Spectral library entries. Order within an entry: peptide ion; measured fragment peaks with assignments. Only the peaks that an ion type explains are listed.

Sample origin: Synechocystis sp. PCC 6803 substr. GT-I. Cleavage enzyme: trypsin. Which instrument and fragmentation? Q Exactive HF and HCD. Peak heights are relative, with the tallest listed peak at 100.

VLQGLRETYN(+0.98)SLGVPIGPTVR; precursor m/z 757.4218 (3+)
1531.812(11.0) <b14>
1503.817(6.4) <a14>
1432.743(16.1) <b13>
1375.724(1.6) <b12>
1262.638(9.4) <b11>
1244.627(5.7) <b11-H2O>
1175.606(6.3) <b10>
1095.650(1.2) <y11>
1060.580(2.6) <b9>
1029.553(2.3) <y19^2>
1008.623(1.1) <y10>
965.530(1.5) <y18^2>
895.536(19.0) <y9>
838.514(3.3) <y8>
739.446(100.0) <y7>
722.421(2.7) <y7-NH3>
721.435(1.4) <y7-H2O>
716.875(1.9) <b13^2>
707.870(1.3) <b13-H2O^2>
642.393(6.4) <y6>
631.822(4.5) <b11^2>
622.817(4.6) <b11-H2O^2>
588.307(3.0) <b10^2>
529.309(19.6) <y5>
512.283(1.3) <y5-NH3>
472.287(3.2) <y4>
370.227(20.1) <y7^2>
355.197(1.0) <int GPTV>
341.218(1.9) <b3>
268.165(1.3) <int PIG>
258.145(1.4) <int SLG>
242.150(1.4) <int LQ>
213.160(3.9) <b2>
211.144(3.4) <int PI>
201.123(1.4) <int SL>
185.165(5.0) <a2>
183.149(9.2) <int PI-CO>
175.119(2.5) <y1>
173.129(1.4) <int SL-CO>
Probability correct: 99%

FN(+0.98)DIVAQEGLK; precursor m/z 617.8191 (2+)
1087.561(16.8) <y10>
972.534(33.0) <y9>
857.508(22.2) <y8>
744.424(86.7) <y7>
645.358(65.4) <y6>
574.318(12.5) <y5>
491.212(4.3) <b4>
463.218(19.9) <a4>
446.262(14.2) <y4>
428.248(3.6) <y4-H2O>
378.129(92.1) <b3>
317.218(18.8) <y3>
263.103(37.7) <b2>
235.108(31.8) <a2>
229.119(4.3) <int DI>
201.124(15.6) <int DI-CO>
147.113(13.6) <y1>
129.102(14.3) <y1-H2O>
120.081(100.0) <immonium F>
102.056(5.0) <immonium E>
86.097(22.1) <immonium L/I>
Probability correct: 99%

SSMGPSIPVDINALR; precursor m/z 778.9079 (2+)
1251.707(6.2) <y12>
1194.685(9.3) <y11>
1097.632(2.9) <y10>
1010.600(5.0) <y9>
897.516(100.0) <y8>
880.493(1.6) <y8-NH3>
800.462(1.8) <y7>
701.395(2.8) <y6>
660.301(1.4) <b7>
642.292(3.8) <b7-H2O>
632.307(1.6) <a7>
597.846(1.7) <y11^2>
586.367(7.1) <y5>
547.217(1.3) <b6>
529.208(2.7) <b6-H2O>
505.804(1.0) <y9^2>
473.283(1.9) <y4>
449.261(3.7) <y8^2>
363.133(3.1) <b4>
355.198(1.4) <int GPSI>
298.176(2.1) <int PSI>
288.101(2.5) <b3-H2O>
280.166(3.4) <int PSI-H2O>
242.114(2.9) <int GPS>
229.118(1.7) <int DI>
224.103(2.8) <int GPS-H2O>
201.124(2.9) <int SI>
197.129(2.9) <int PV>
185.092(2.9) <int PS>
175.119(3.0) <y1>
175.072(1.3) <b2>
169.134(3.5) <int PV-CO>
167.082(2.1) <int PS-H2O>
157.097(1.0) <int PS-CO>
155.082(1.4) <int GP>
Probability correct: 99%

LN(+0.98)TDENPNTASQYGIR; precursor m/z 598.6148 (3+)
1089.539(19.5) <y10-NH3>
1088.547(18.5) <y10-H2O>
992.485(4.6) <y9-NH3>
991.494(5.1) <y9-H2O>
982.410(10.7) <b9-H2O>
899.376(7.9) <b8>
895.463(26.5) <y8>
877.454(6.3) <y8-H2O>
794.415(36.3) <y7>
776.398(4.6) <y7-H2O>
723.378(100.0) <y6>
688.279(18.6) <b6>
671.255(13.7) <b6-NH3>
636.347(25.1) <y5>
619.322(5.2) <y5-NH3>
574.236(5.3) <b5>
553.782(5.0) <y10^2>
544.778(15.3) <y10-H2O^2>
508.288(45.5) <y4>
461.151(6.7) <int N(+0.98)TDE>
439.230(5.1) <y8-H2O^2>
359.120(6.2) <int DEN>
345.224(30.1) <y3>
332.109(5.3) <int N(+0.98)TD>
313.150(8.9) <int PNT>
295.141(9.5) <int PNT-H2O>
245.077(6.9) <int DE>
244.093(6.1) <int EN>
229.118(8.4) <b2>
217.082(9.1) <int N(+0.98)T>
216.098(10.8) <int NT>
212.103(26.3) <int NP>
198.087(4.7) <int NT-H2O>
175.119(16.9) <y1>
173.092(6.2) <int TA>
136.076(12.5) <immonium Y>
Probability correct: 98%